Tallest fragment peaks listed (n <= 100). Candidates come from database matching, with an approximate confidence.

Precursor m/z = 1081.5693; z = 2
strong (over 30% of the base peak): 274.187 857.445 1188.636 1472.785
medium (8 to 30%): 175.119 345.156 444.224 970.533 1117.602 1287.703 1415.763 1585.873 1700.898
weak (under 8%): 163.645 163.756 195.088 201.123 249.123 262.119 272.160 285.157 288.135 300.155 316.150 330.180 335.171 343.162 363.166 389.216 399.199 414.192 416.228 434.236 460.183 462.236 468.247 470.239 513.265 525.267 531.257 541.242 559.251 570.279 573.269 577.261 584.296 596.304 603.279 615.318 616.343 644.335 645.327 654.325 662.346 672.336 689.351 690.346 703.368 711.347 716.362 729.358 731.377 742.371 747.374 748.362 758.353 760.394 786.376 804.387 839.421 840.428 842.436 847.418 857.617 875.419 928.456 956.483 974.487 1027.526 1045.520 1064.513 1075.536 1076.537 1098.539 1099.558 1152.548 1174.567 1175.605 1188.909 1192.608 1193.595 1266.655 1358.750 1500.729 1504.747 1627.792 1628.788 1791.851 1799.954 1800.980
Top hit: GGFTVDLGGAVAFLPGSQVDVR (prob. 99%)
Modifications: none
Chemical formula: C97H152N26O30
Calculated mass: 2161.1168 Da
Precursor mass error: +3.4 ppm
Matched intensity: 82%
Bond coverage: 18 of 21
Protein: 30S ribosomal protein S1 (Pden_3786, A1B8K8)
Location: 135-156
Species: Paracoccus denitrificans
Precursor neutral mass: 2161.124 Da
Labelled peaks: 175.119 y1 | 201.123 internal-TV | 249.123 internal-FT | 262.119 b3 | 274.187 y2 | 285.157 internal-GGAV | 316.150 internal-TVD | 335.171 a4 | 343.162 internal-QVD | 345.156 b4-H2O | 363.166 b4 | 389.216 y3 | 434.236 a5 | 444.224 b5-H2O | 462.236 b5 | 559.251 b6-H2O | 577.261 b6 | 616.343 y5 | 662.346 a7 | 672.336 b7-H2O | 690.346 b7 | 703.368 y6 | 729.358 b8-H2O | 747.374 b8 | 760.394 y7 | 786.376 b9-H2O | 804.387 b9 | 840.428 y8-NH3 | 842.436 y17-NH3(2+) | 857.445 y8 | 875.419 b10 | 956.483 b11-H2O | 970.533 y9 | 974.487 b11 | 1027.526 b12-H2O | 1045.520 b12 | 1117.602 y10 | 1188.636 y11 | 1192.608 b13 | 1287.703 y12 | 1358.750 y13 | 1415.763 y14 | 1472.785 y15 | 1585.873 y16 | 1700.898 y17 | 1799.954 y18

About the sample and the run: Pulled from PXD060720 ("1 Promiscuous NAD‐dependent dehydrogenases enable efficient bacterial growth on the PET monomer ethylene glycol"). Sample: Paracoccus denitrificans SD1. The protein sample was treated with trypsin for digestion. MS instrument: Orbitrap Exploris 480 | fragmentation: HCD.